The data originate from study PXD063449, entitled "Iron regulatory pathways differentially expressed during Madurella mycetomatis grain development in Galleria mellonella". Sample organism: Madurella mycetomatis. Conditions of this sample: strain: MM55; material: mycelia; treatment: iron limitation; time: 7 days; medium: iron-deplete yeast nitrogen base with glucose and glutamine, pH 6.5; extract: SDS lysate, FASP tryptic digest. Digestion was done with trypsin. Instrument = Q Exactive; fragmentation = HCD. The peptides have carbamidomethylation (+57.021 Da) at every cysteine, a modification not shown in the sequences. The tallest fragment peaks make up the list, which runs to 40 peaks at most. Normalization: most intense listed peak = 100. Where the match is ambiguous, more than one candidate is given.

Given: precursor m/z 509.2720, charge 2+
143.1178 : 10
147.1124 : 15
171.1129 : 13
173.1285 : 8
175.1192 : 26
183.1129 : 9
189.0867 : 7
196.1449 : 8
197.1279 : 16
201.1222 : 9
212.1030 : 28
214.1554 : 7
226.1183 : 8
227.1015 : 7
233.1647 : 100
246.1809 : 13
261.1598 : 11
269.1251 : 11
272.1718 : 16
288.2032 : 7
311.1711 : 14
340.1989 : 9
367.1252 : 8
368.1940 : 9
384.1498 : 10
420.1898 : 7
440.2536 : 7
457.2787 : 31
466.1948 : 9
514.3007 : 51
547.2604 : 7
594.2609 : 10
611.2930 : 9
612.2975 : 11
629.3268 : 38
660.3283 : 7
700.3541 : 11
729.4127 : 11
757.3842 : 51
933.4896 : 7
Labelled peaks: y1 +K (147.1124), y2 +V (246.1809), y4 +PN (457.2787), y5 +G (514.3007), y6 +N[+0.9840] (629.3268), y7 +A (700.3541), y8 +G (757.3842), b2 +FI (261.1598), y4-NH3 (440.2536), y6-NH3 (612.2975), a2 (233.1647), internal IG-CO (143.1178), internal IG (171.1129), internal PN (212.1030), internal GPN (269.1251), internal PNV (311.1711), internal GPNV (368.1940), internal N[+0.9840]GPN (384.1498)
Call: FIGAN[+0.9840]GPNVK
Estimated probability: 0.99
Modifications: deamidation on N5
Molecular formula: C46H72N12O14
Mass error: +0.3 ppm
Share of listed intensity explained: 67%
Cleavages seen: 7 of 9
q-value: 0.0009
Protein's organism: Madurella mycetomatis
Measured neutral mass: 1016.529 Da
Order not shown by the fragments: F1-I2, P7-N8